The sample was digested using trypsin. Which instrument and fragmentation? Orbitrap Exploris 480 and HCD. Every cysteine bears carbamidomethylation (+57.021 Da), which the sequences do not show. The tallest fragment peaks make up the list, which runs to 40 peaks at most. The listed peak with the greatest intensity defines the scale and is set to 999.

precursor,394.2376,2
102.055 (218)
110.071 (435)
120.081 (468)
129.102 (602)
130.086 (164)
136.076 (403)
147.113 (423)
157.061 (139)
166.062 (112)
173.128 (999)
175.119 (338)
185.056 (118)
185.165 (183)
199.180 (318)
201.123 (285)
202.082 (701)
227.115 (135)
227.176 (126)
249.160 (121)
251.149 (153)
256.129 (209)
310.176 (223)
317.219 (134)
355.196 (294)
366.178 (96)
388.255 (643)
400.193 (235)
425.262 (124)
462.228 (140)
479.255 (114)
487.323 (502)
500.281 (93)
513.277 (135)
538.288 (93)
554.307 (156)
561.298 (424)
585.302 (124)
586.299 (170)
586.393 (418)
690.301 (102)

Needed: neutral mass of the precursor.
786.461 Da, obtained as 2 × (m/z − 1.00728).

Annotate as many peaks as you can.
y1 = 147.113, y3 = 317.219, y4 = 388.255, y5 = 487.323, y6 = 586.393, b2 = 202.082, y1-H2O = 129.102, y1-NH3 = 130.086, b2-NH3 = 185.056

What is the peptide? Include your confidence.
#1 SNVVAGLK: 0.99